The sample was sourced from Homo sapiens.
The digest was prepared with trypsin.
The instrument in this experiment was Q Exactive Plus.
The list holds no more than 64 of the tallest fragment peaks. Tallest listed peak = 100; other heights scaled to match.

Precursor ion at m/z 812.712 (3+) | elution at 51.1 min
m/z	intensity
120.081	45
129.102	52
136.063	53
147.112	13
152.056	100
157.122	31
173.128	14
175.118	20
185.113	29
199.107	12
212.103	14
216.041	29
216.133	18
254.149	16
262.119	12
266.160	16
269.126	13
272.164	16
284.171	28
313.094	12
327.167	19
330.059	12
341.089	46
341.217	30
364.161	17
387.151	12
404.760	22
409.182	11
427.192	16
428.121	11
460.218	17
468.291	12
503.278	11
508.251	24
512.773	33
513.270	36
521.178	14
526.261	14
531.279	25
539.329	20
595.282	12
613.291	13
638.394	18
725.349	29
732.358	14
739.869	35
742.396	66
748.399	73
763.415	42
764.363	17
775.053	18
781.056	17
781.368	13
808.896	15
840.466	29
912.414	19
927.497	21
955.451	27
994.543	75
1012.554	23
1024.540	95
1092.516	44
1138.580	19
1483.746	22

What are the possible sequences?
GGPGSAVSPY[Phospho]PTFNPSSDVAALHK, high

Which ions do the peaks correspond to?
120.081 imm F | 129.102 y1-H2O | 147.112 y1 | 212.103 b3 | 216.041 imm Y(ph) | 266.160 y2-H2O | 269.126 b4 | 284.171 y2 | 387.151 int PSSD | 409.182 b6-H2O | 427.192 b6 | 428.121 int SPY[Phospho] | 460.218 int PTFN | 468.291 y4 | 508.251 b7-H2O | 512.773 y10++ | 526.261 b7 | 539.329 y5 | 595.282 b8-H2O | 613.291 b8 | 638.394 y6 | 912.414 y16++ | 927.497 y9 | 1024.540 y10 | 1138.580 y11 | 1483.746 y14